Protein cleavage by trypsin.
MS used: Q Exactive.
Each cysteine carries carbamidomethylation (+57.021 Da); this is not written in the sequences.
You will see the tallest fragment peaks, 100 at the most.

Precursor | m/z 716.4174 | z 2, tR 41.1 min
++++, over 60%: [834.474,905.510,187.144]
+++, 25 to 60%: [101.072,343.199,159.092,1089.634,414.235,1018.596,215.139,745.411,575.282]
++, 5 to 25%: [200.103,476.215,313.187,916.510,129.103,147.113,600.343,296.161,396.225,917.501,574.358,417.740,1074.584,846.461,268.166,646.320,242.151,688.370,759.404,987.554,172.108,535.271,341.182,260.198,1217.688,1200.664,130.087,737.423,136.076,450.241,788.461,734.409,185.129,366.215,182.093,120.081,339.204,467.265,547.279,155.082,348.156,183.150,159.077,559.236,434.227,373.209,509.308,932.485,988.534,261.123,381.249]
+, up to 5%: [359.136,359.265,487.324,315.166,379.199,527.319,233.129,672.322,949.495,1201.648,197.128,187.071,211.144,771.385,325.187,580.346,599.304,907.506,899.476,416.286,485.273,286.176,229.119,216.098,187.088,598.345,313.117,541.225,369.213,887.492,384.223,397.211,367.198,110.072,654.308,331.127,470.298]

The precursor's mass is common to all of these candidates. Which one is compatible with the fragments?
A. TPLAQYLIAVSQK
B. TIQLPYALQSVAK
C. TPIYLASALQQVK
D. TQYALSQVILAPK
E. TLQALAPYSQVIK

Choice E, TLQALAPYSQVIK. b and y ions matched to peaks: 1 for A, 5 for B, 1 for C, 1 for D and 17 for E.

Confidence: 0.99
Fragment annotation:
101.072,immonium Q
129.103,y1-H2O
130.087,y1-NH3
136.076,immonium Y
147.113,y1
172.108,internal QA-CO
185.129,internal AL
187.144,a2
197.128,b2-H2O
200.103,internal QA
215.139,b2
216.098,internal SQ
233.129,internal PY-CO
242.151,internal LQ
260.198,y2
261.123,internal PY
313.187,internal LQA
315.166,internal SQV
325.187,b3-H2O
343.199,b3
348.156,internal PYS
359.265,y3
369.213,y6²⁺
384.223,internal QALA
396.225,b4-H2O
397.211,b4-NH3
414.235,b4
417.740,y7²⁺
470.298,y4-NH3
476.215,internal PYSQ
487.324,y4
509.308,b5-H2O
527.319,b5
574.358,y5
575.282,internal PYSQV
580.346,b6-H2O
600.343,y11-H2O²⁺
688.370,internal PYSQVI
737.423,y6
834.474,y7
887.492,y8-H2O
905.510,y8
1018.596,y9
1089.634,y10
1200.664,y11-NH3
1217.688,y11